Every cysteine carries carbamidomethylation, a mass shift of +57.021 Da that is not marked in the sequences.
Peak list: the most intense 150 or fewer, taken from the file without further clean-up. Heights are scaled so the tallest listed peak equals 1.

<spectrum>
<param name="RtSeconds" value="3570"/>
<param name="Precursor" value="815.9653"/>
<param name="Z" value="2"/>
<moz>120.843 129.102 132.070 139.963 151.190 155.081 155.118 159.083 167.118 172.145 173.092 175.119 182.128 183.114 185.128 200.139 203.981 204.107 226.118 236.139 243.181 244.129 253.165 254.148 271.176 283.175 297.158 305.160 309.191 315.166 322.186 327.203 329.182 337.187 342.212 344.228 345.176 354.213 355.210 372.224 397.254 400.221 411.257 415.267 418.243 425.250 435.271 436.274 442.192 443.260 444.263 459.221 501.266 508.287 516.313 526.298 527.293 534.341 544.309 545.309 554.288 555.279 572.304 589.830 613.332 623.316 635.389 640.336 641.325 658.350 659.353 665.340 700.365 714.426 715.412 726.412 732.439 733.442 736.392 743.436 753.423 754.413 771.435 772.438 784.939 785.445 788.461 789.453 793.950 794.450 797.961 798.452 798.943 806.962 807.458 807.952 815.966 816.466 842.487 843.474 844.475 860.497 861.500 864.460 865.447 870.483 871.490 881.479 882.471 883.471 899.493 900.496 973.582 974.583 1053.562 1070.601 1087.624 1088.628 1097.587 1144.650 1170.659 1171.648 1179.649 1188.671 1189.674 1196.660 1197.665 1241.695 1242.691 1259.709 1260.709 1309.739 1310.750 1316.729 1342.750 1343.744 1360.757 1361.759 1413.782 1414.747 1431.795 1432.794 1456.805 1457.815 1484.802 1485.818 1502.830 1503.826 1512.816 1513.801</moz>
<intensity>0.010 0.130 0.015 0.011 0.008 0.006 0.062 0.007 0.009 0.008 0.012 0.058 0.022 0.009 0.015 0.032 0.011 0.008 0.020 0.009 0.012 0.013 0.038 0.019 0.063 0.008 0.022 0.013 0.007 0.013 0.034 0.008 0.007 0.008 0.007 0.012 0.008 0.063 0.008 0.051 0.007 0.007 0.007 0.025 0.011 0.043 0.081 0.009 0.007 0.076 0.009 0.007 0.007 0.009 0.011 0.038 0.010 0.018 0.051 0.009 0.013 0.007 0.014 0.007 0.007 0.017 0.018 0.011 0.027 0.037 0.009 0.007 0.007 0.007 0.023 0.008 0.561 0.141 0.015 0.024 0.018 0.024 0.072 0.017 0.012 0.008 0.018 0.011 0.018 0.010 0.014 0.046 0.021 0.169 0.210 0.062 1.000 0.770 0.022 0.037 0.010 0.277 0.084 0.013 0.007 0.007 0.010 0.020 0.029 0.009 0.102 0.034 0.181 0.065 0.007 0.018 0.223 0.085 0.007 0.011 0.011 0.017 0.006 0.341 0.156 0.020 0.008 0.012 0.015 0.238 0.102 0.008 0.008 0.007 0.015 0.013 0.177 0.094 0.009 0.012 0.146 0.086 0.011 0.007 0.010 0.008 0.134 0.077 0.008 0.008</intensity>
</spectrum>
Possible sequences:
1. KAATATNLQPTVLFR, probability 0.99
Elemental formula: C73H123N21O21 | Explained intensity: 89% | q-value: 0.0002 | From protein: Putative immunoreactive 43 kDa antigen PG32 (PBR_2501, D8DZE1) | Location: 265-279
Explained peaks: 815.966: parent++ | 816.466: parent++ isotope | 732.439: y6 | 1188.671: y10 | 860.497: y7 | 1259.709: y11 | 1087.624: y9 | 807.458: parent-NH3++ | 973.582: y8 | 1360.757: y12 | 806.962: parent-H2O++ | 1189.674: y10 isotope | 1431.795: y13 | 733.442: y6 isotope | 1502.830: y14 | 1260.709: y11 isotope | 899.493: b9 | 1361.759: y12 isotope | 1432.794: y13 isotope | 1088.628: y9 isotope | 861.500: y7 isotope | 435.271: y3 | 1503.826: y14 isotope | 443.260: b5 | 771.435: b8 | 974.583: y8 isotope | 354.213: b4-H2O | 271.176: b3 | 175.119: y1 | 544.309: b6 | 372.224: b4 | 425.250: b5-H2O | 253.165: b3-H2O | 526.298: b6-H2O | 658.350: b7 | 843.474: y7-NH3 | 322.186: y2 | 900.496: b9 isotope | 200.139: b2 | 882.471: b9-NH3 | 641.325: b7-NH3 | 415.267: a5 | 754.413: b8-NH3 | 743.436: a8 | 715.412: y6-NH3 | 182.128: b2-H2O | 842.487: y7-H2O | 881.479: b9-H2O | 226.118: int QP | 1196.660: b12 | 254.148: b3-NH3 | 753.423: b8-H2O | 1070.601: y9-NH3 | 635.389: y5 | 534.341: y4 | 1171.648: y10-NH3 | 772.438: b8 isotope | 1342.750: y12-H2O | 1242.691: y11-NH3 | 315.166: int AATA | 305.160: y2-NH3 | 244.129: int AAT | 1343.744: y12-H2O isotope | 243.181: a3 | 173.092: int AT | 1241.695: y11-H2O | 344.228: a4 | 516.313: a6 | 1170.659: y10-H2O | 1456.805: b14 | 418.243: y3-NH3 | 640.336: b7-H2O | 844.475: y7-NH3 isotope | 883.471: b9-NH3 isotope | 444.263: b5 isotope | 183.114: b2-NH3 | 1413.782: y13-H2O | 436.274: y3 isotope | 659.353: b7 isotope | 545.309: b6 isotope | 1197.665: b12 isotope | 1309.739: b13 | 172.145: a2 | 345.176: int ATAT | 1310.750: b13 isotope | 411.257: int PTVL | 1457.815: b14 isotope | 714.426: y6-H2O | 1097.587: b11 | 400.221: int ATNL | 589.830: b12-H2O++ | 329.182: int TNL | 155.081: int AT-H2O

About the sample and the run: The sample was obtained from Segatella baroniae B14. Conditions of this sample: strain: B14; material: cells; medium: M2-B. Enzyme: trypsin. Setup: Q Exactive HF, HCD.